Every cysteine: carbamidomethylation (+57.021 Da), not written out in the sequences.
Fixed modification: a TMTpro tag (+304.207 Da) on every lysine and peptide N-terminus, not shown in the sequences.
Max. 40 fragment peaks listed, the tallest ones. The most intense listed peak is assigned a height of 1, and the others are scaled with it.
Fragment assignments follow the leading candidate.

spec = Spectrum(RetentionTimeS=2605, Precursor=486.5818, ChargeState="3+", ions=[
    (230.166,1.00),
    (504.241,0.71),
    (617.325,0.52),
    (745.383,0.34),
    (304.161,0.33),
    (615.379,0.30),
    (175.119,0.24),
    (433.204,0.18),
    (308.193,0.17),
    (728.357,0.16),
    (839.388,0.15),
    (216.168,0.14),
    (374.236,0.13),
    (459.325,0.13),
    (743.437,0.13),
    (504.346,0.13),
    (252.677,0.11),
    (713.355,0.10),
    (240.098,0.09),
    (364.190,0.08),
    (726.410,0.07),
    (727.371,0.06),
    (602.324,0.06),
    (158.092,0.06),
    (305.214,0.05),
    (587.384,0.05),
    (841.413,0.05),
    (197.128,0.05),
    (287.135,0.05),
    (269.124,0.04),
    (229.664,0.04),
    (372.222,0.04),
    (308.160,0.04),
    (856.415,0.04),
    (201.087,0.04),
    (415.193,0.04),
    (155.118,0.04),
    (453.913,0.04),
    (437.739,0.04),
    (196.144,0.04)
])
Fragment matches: y(1)-NH3 158.092; y(1) 175.119; internal-AE 201.087; y(2)-NH3 287.135; y(2) 304.161; whole tag 305.214; y(6)-H2O^2 364.190; y(3)-H2O 415.193; y(3) 433.204; y(4) 504.241; b(3)-H3PO4 615.379; y(5) 617.325; b(3) 713.355; y(6)-H2O 727.371; y(6)-NH3 728.357; b(4)-H3PO4 743.437; y(6) 745.383; b(4) 841.413; y(7)-NH3 856.415
Interpretation: S[Phospho]LQQLAEER
P(correct): 99%
PTMs: phosphorylation on S1
Theoretical neutral mass: 1456.7248 Da
Organism: Homo sapiens

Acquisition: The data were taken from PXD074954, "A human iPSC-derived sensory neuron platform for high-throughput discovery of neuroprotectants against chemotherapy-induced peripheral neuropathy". The biological source of the sample is Homo sapiens. Digestion: trypsin. How were the spectra acquired? On Orbitrap Ascend, using HCD.